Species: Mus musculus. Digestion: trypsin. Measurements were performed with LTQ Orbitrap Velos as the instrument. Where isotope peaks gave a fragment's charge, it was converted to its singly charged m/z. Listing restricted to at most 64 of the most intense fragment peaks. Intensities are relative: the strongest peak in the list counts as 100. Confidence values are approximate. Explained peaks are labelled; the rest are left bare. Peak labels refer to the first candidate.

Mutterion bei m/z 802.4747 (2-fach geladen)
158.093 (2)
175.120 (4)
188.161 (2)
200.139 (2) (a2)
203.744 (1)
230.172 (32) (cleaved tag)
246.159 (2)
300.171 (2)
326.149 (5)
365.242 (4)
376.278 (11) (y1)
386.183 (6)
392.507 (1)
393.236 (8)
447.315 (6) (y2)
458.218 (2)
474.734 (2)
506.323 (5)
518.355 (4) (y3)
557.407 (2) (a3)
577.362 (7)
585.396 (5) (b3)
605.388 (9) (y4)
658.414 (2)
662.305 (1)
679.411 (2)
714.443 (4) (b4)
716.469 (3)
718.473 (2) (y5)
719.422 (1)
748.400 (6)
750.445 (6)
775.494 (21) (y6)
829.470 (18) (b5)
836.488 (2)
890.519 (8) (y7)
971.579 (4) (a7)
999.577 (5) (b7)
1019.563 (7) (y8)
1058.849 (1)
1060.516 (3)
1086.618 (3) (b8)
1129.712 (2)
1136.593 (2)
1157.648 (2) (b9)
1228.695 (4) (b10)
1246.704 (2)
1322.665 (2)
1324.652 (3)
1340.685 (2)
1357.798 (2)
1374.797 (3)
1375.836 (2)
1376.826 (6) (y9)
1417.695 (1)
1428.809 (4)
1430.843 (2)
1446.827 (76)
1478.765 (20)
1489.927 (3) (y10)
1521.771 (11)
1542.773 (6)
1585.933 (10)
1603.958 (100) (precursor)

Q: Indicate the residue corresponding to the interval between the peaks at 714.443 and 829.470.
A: Measured gap 115.027 versus residue mass 115.027: a match to aspartate (D).

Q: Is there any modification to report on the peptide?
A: Yes. On the peptide: a TMT 6/10/11-plex tag on K3 and a TMT 6/10/11-plex tag on K11.

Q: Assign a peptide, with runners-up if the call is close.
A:
1) NLK(+229.16)EDGISAAK(+229.16)	99%

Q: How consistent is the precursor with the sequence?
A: The calculated value is m/z 802.4746, and the resulting error is +0.1 ppm.

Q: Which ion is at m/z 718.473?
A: The peak at m/z 718.473 belongs to y5, i.e. the last 5 residues (ISAAK), charge 1+.

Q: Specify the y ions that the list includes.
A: y1, y2, y3, y4, y5, y6, y7, y8, y9 and y10.